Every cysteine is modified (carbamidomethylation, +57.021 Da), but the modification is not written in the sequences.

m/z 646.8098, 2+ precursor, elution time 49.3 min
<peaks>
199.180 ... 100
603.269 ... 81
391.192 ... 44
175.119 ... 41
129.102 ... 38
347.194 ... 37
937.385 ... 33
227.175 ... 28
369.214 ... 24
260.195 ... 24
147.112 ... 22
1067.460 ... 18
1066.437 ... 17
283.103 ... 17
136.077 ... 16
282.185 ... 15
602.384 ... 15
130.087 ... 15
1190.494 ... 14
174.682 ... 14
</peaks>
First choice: LLEGNYPDTDR, probability 99%
Molecular formula: C55H85N15O21
Calculated mass: 1291.6044 Da
Bonds covered: 5 of 10
Species: Streptococcus pneumoniae
Neutral mass: 1291.605 Da
Annotated peaks:
  136.077 Imm-Y
  175.119 y1
  199.180 a2
  227.175 b2
  391.192 y3
  603.269 y5
  937.385 y8
  1066.437 y9

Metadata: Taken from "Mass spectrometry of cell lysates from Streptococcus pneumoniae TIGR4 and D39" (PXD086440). Species listed for the study: Streptococcus pneumoniae TIGR4 and Streptococcus pneumoniae D39. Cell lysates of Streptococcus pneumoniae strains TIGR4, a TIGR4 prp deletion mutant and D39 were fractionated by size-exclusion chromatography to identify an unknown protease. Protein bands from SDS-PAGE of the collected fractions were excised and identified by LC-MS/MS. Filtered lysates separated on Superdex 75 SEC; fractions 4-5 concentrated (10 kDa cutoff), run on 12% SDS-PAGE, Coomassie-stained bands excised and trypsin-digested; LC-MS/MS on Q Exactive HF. Recorded for this sample: strain: TIGR4; genotype: wild type; material: cell lysate; extract: size-exclusion fractions 4-5, >10 kDa, SDS-PAGE band. Digested with trypsin. Acquisition was done on Q Exactive HF.